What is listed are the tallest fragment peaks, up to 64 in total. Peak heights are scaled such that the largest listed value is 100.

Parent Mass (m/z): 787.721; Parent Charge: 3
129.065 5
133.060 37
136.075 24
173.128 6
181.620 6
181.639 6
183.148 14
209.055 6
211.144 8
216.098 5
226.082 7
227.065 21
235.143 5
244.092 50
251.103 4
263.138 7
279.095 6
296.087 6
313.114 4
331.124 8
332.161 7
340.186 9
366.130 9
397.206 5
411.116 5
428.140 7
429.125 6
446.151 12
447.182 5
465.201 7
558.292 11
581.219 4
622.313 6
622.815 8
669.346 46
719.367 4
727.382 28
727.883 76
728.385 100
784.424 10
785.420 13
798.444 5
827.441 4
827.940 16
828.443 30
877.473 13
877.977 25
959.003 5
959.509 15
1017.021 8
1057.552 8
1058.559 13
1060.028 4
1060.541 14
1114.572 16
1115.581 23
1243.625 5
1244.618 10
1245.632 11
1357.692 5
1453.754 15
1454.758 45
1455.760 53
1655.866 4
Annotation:
y5 669.346
y8 +PYK 1057.552
y9 +G 1114.572
y10 +E 1243.625
y10(2+) 622.313
y12 +PI 1453.754
y12(2+) 727.382
y14(2+) +SI 827.441
b2 +DQ 244.092
b3 +S 331.124
b4 +D 446.151
b2-H2O 226.082
b2-NH3 227.065
b3-H2O 313.114
b4-H2O 428.140
b4-NH3 429.125
a2 216.098
int(PIE) 340.186
int(SDY) 366.130
int(PIEG) 397.206
int(SDYV) 465.201
immonium Y 136.075
y10(2+) M+1 622.815
Proposed peptides:
- DQSDYVSIPIEGPYKPPHYR (confidence 90%)
Modified residues: none | Chemical formula: C108H157N27O33 | Share of listed intensity explained: 32% | Backbone bonds with an ion: 9 of 19 | Observed mass: 2360.141 Da

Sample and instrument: Sample organism: Arabidopsis thaliana. Recorded for this sample: genotype: DCS2 overexpression (YFP tag); treatment: immunoprecipitation bait DCS2 (YFP tag). Proteolysis: trypsin. For these measurements the instrument was Orbitrap Fusion and fragmentation was done by HCD.